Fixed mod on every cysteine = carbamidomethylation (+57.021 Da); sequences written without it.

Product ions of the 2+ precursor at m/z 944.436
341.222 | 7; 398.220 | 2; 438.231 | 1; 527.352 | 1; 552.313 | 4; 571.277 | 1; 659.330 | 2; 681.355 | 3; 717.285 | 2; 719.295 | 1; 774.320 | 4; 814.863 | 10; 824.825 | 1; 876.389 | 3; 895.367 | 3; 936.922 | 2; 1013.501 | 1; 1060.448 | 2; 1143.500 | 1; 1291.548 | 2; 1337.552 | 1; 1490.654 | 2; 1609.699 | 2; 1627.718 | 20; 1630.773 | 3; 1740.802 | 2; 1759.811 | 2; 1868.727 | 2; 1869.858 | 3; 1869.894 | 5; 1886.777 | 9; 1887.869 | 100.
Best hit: FLHCSETGQFEPNPPK - secure
Mods: only the fixed ones
Backbone bonds with an ion: 9 of 15
Precursor neutral mass: 1886.857 Da
Interpreted peaks: 341.222 (y3) | 552.313 (y5) | 681.355 (y6) | 1013.501 (y9) | 1490.654 (y13) | 1627.718 (y14) | 1740.802 (y15) | 398.220 (b3) | 774.320 (b6) | 1060.448 (b9) | 438.231 (y4-17) | 1609.699 (y14-18) | 1887.869 (p)

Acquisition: The proteins were cleaved with trypsin. Tandem mass spectra were obtained on timsTOF Pro.